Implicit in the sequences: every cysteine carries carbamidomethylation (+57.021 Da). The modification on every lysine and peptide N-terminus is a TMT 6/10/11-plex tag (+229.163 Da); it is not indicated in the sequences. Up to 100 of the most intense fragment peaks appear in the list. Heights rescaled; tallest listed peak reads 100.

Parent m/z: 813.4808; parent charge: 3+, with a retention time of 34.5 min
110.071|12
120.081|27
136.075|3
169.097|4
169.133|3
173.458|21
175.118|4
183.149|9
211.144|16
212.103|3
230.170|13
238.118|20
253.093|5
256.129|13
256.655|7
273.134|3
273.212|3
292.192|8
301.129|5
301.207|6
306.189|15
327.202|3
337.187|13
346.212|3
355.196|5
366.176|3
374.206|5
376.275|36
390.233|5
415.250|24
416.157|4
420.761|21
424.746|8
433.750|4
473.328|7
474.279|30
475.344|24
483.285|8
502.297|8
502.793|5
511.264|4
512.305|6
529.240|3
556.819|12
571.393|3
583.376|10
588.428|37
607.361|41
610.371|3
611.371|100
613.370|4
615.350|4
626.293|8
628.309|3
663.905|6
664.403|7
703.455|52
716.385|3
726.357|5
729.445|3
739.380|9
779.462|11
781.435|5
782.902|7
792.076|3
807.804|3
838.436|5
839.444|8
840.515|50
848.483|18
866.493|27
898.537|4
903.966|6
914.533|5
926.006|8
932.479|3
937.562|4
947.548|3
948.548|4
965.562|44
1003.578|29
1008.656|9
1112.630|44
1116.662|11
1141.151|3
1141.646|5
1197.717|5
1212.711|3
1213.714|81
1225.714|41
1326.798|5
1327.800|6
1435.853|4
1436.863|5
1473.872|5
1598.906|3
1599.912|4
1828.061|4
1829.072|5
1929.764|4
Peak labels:
  376.275 y1
  475.344 y2
  588.428 y3
  703.455 y4
  840.515 y5
  420.761 y5++
  1003.578 y6
  502.297 y6++
  1116.662 y7
  1213.714 y8
  607.361 y8++
  1326.798 y9
  663.905 y9++
  1473.872 y10
  1828.061 y14
  914.533 y14++
  301.207 b1
  415.250 b2
  512.305 b3
  611.371 b4
  779.462 b6
  866.493 b7
  965.562 b8
  1112.630 b9
  1225.714 b10
  1435.853 b12
  1598.906 b13
  926.006 b15++
  848.483 b7-H2O
  947.548 b8-H2O
  273.212 a1
  583.376 a4
  937.562 a8
  1197.717 a10
  807.804 prec-NH3+++
  169.097 internal-PA
  183.149 internal-LP-CO
  211.144 internal-LP
  212.103 internal-NP
  238.118 internal-PAS-H2O
  253.093 internal-HD
  256.129 internal-PAS
  273.134 internal-YH-CO
  301.129 internal-YH
  355.196 internal-VPAS
  366.176 internal-HDL
  374.206 internal-PLY
  416.157 internal-YHD
  511.264 internal-PLYH
  529.240 internal-LYHD
  615.350 internal-PASVFL
  626.293 internal-PLYHD
  739.380 internal-PLYHDL
  110.071 imm(H)
  120.081 imm(F)
  136.075 imm(Y)
  230.170 intact tag
  664.403 y9++ isotope
  948.548 b8-H2O isotope
  1327.800 y9 isotope
  1436.863 b12 isotope
  1599.912 b13 isotope
  1829.072 y14 isotope
Assignment: ANPVPASVFLPLYHDLVK [very strong]
Elemental formula: C111[13C]8H186N24[15N]2O28
Matched intensity: 80%
Cleavages seen: 16 of 17
Source protein: Protein FAM161A (FAM161A, Q3B820)
Location: 284-301
Protein's organism: Homo sapiens

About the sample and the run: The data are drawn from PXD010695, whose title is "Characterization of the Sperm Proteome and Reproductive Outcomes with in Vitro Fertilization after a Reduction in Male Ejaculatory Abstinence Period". This one is from Homo sapiens. Recorded for this sample: material: sperm from semen; clinical group: normal. The protease here was trypsin. Precursors were fragmented using HCD; instrument: Orbitrap Fusion.